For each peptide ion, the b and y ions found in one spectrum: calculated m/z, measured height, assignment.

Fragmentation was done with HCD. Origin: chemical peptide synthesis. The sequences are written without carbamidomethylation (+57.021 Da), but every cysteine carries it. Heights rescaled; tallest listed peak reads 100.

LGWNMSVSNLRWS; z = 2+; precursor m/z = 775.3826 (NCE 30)
106.05, 1 "y1"
171.11, 4 "b2"
292.13, 6 "y2"
357.19, 10 "b3"
448.23, 18 "y3"
471.24, 14 "b4"
540.27, 3 "y9^2"
561.31, 10 "y4"
602.28, 8 "b5"
675.36, 15 "y5"
689.31, 3 "b6"
762.39, 75 "y6"
861.46, 43 "y7"
948.49, 100 "y8"
1079.53, 44 "y9"
1193.57, 44 "y10"
1258.64, 5 "b11"
1436.67, 5 "y12"

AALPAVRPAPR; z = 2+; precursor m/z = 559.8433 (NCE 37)
143.08, 27 "b2"
175.12, 28 "y1"
256.17, 13 "b3"
272.17, 7 "y2"
298.68, 2 "y5^2"
348.22, 4 "y6^2"
353.22, 2 "b4"
383.74, 2 "y7^2"
424.26, 41 "b5"
432.26, 100 "y8^2"
440.26, 48 "y4"
488.81, 28 "y9^2"
523.32, 2 "b6"
524.32, 12 "y10^2"
596.36, 2 "y5"
679.42, 14 "b7"
695.43, 1 "y6"
766.47, 6 "y7"
776.48, 1 "b8"
847.51, 40 "b9"
863.52, 45 "y8"
944.57, 7 "b10"
976.61, 2 "y9"

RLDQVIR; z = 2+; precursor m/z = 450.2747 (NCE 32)
175.12, 100 "y1"
257.14, 2 "b4^2"
270.19, 5 "b2"
288.20, 7 "y2"
385.22, 45 "b3"
387.27, 2 "y3"
513.28, 38 "b4"
515.33, 47 "y4"
612.35, 45 "b5"
630.36, 22 "y5"
725.43, 23 "b6"
743.44, 30 "y6"

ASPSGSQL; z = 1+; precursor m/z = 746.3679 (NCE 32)
260.16, 10 "y2"
343.16, 2 "b4"
347.19, 3 "y3"
400.18, 4 "b5"
404.21, 4 "y4"
487.21, 6 "b6"
491.25, 5 "y5"
588.30, 100 "y6"
615.27, 5 "b7"
675.33, 5 "y7"

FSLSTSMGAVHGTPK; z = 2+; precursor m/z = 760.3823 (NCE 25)
147.11, 14 "y1"
235.11, 31 "b2"
244.17, 55 "y2"
345.21, 10 "y3"
402.23, 31 "y4"
435.22, 10 "b4"
539.29, 38 "y5"
586.79, 55 "y12^2"
638.36, 28 "y6"
638.80, 14 "b13^2"
643.33, 69 "y13^2"
686.85, 34 "y14^2"
687.33, 28 "b14^2"
709.40, 14 "y7"
766.42, 100 "y8"
897.46, 55 "y9"
984.49, 93 "y10"
1085.54, 66 "y11"
1118.53, 28 "b11"
1172.57, 62 "y12"
1276.60, 48 "b13"

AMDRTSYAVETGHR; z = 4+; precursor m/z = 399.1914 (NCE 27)
175.12, 15 "y1"
185.10, 1 "y3^2"
203.08, 5 "b2"
235.63, 13 "y4^2"
300.15, 8 "y5^2"
312.18, 5 "y2"
349.68, 14 "y6^2"
369.20, 34 "y3"
385.20, 10 "y7^2"
413.18, 5 "b7^2"
464.56, 16 "y12^3"
470.25, 77 "y4"
508.24, 7 "y13^3"
599.29, 100 "y5"
662.29, 12 "b6"
696.34, 5 "y12^2"
698.36, 32 "y6"
769.40, 9 "y7"
825.36, 40 "b7"
896.39, 8 "b8"

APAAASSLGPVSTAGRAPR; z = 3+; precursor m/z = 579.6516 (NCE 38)
169.10, 75 "b2"
175.12, 18 "y1"
240.13, 80 "b3"
272.17, 10 "y2"
311.17, 36 "b4"
343.21, 9 "y3"
364.71, 2 "y7^2"
382.21, 5 "b5"
408.23, 2 "y8^2"
469.24, 3 "b6"
506.29, 19 "y10^2"
534.80, 49 "y11^2"
556.33, 3 "y5"
591.34, 28 "y12^2"
627.37, 2 "y6"
634.86, 39 "y13^2"
669.36, 7 "b8"
678.37, 95 "y14^2"
713.89, 86 "y15^2"
726.38, 3 "b9"
728.42, 6 "y7"
749.41, 93 "y16^2"
784.93, 100 "y17^2"
815.45, 8 "y8"
833.46, 6 "y18^2"
1011.57, 8 "y10"
1068.59, 11 "y11"

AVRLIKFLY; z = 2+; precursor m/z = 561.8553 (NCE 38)
171.11, 4 "b2"
182.08, 22 "y1"
295.17, 20 "y2"
327.21, 16 "b3"
341.24, 4 "b6^2"
414.78, 45 "b7^2"
440.30, 15 "b4"
471.32, 20 "b8^2"
553.38, 40 "b5"
570.33, 2 "y4"
681.48, 100 "b6"
828.55, 29 "b7"
941.63, 5 "b8"
952.60, 2 "y7"

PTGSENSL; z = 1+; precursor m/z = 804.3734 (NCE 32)
199.11, 36 "b2"
219.13, 12 "y2"
256.13, 33 "b3"
333.18, 16 "y3"
343.16, 65 "b4"
472.20, 100 "b5"
549.25, 5 "y5"
586.25, 63 "b6"
606.27, 17 "y6"
673.28, 34 "b7"
707.32, 18 "y7"